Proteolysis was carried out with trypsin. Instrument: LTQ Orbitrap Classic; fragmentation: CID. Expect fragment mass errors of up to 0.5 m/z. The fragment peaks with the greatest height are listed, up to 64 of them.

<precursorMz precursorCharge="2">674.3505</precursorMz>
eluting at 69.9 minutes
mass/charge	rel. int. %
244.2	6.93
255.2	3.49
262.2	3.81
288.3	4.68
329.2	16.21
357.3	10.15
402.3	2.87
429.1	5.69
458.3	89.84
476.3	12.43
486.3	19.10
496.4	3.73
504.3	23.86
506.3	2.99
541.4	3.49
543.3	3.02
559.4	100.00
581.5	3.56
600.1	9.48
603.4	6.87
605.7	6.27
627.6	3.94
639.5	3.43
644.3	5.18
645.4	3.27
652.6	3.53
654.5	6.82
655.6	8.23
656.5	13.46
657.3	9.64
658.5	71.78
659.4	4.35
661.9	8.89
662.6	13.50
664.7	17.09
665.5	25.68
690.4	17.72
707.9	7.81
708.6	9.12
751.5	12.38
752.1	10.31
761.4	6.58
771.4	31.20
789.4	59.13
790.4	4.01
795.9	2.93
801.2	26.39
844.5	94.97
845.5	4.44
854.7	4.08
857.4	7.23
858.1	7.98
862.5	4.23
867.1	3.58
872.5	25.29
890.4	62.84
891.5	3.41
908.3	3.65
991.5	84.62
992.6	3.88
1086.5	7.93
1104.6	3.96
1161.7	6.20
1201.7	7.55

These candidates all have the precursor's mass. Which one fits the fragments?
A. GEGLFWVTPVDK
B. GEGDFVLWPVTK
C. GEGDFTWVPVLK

A; GEGLFWVTPVDK. Matches among the b and y ions: 20 for A, 8 for B and 7 for C.

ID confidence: confident
Assignments: 262.2 is y2, 329.2 is a4, 357.3 is b4, 458.3 is y4, 476.3 is a5, 486.3 is b5-H2O, 496.4 is y8++, 504.3 is b5, 541.4 is y5-H2O, 559.4 is y5, 581.5 is y10++, 658.5 is y6, 659.4 is y6 isotope, 665.5 is precursor-H2O++, 690.4 is b6, 761.4 is a7, 771.4 is b7-H2O, 789.4 is b7, 790.4 is b7 isotope, 844.5 is y7, 845.5 is y7 isotope, 862.5 is a8, 872.5 is b8-H2O, 890.4 is b8, 891.5 is b8 isotope, 991.5 is y8, 992.6 is y8 isotope, 1086.5 is b10, 1104.6 is y9, 1161.7 is y10, 1201.7 is b11